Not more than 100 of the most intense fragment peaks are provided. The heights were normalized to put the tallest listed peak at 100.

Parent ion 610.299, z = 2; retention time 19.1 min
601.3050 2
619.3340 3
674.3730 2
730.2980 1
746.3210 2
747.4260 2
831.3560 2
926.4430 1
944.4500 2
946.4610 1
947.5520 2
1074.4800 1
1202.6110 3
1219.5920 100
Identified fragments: [(619.3340, "y5"), (730.2980, "b6"), (747.4260, "y6"), (831.3560, "b7"), (926.4430, "b8-H2O"), (944.4500, "b8"), (947.5520, "y8"), (1219.5920, "precursor")]
Sequence: C(+39.99)ESLKETIEK
How sure: 0.40
Alternative assignments: n/a
Precursor neutral mass: 1218.583 Da

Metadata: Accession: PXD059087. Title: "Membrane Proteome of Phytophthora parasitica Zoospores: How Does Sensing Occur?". The sample originates from Phytophthora nicotianae. Recorded for this sample: material: zoospore flagella membrane fraction; time: zoospore stage; medium: V8 liquid medium, then 2% water agar for 7 days, zoospores released in water; extract: membrane-enriched (Mem-PER), SDS-PAGE gel band in-gel tryptic digest. Digestion: trypsin. MS used: timsTOF Pro.